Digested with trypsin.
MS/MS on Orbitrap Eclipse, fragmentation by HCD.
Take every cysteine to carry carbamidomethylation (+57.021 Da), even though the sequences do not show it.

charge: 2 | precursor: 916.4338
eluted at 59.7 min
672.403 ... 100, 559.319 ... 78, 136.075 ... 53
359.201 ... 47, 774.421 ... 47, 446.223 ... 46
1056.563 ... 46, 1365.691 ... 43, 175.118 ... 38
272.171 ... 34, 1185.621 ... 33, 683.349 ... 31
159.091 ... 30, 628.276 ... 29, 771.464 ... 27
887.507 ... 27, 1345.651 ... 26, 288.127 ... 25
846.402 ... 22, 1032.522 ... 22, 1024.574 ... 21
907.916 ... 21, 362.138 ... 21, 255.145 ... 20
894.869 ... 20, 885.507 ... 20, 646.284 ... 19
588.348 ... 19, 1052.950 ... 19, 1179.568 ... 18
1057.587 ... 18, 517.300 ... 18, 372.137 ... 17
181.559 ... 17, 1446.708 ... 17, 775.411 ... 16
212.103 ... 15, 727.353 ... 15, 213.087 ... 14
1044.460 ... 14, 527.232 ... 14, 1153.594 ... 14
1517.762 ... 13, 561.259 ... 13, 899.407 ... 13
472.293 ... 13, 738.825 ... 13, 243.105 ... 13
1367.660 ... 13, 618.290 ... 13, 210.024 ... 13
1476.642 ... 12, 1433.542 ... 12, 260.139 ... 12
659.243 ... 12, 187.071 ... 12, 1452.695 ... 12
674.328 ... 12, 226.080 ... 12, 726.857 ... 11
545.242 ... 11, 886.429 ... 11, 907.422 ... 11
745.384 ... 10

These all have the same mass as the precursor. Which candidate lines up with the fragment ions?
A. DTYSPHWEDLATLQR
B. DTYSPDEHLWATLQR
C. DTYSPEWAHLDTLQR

B: DTYSPDEHLWATLQR. The matched b and y ions number 7 for A, 11 for B and 6 for C.

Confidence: confident, 99%
Peak assignments: [(136.08, "imm(Y)"), (159.09, "imm(W)"), (175.12, "y_1"), (362.14, "b_3-H2O"), (517.30, "y_4"), (588.35, "y_5"), (674.33, "y_11-H2O 2+"), (683.35, "y_11 2+"), (726.86, "y_12 2+"), (727.35, "y_12 2+ 13C"), (774.42, "y_6"), (887.51, "y_7"), (907.42, "p-H2O 2+"), (907.92, "p-NH3 2+"), (1024.57, "y_8"), (1153.59, "y_9"), (1365.69, "y_11"), (1452.70, "y_12")]